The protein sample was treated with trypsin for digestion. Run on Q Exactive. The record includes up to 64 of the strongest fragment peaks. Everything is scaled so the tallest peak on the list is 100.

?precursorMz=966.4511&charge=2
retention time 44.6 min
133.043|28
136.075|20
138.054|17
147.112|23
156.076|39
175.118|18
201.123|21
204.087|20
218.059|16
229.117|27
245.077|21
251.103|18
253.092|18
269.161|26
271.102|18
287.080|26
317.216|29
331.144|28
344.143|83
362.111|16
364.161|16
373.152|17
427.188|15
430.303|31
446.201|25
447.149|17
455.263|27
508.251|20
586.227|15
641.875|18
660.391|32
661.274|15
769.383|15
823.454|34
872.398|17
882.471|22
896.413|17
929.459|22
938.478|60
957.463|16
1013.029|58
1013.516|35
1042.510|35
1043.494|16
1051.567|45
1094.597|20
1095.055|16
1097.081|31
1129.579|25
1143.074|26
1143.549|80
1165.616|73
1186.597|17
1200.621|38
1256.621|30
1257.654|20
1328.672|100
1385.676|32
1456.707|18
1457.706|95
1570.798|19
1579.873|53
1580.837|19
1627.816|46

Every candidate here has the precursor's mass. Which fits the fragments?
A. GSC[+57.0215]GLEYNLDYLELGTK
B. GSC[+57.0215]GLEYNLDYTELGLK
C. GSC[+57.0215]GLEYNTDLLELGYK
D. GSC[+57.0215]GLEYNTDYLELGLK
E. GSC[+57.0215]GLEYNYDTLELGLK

B - GSC[+57.0215]GLEYNLDYTELGLK. Compare the matched b and y ions: 11 for A, 13 for B, 8 for C, 10 for D and 10 for E.

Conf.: very likely
Assigned peaks:
- imm. C(cam), 133.043
- imm. Y, 136.075
- y1, 147.112
- b3-H2O, 287.080
- y3, 317.216
- int C[+57.0215]GL, 331.144
- b4, 362.111
- y4, 430.303
- b6-H2O, 586.227
- y6, 660.391
- y7, 823.454
- y8, 938.478
- y9, 1051.567
- y10, 1165.616
- y11, 1328.672
- y12, 1457.706
- y13, 1570.798
- y14, 1627.816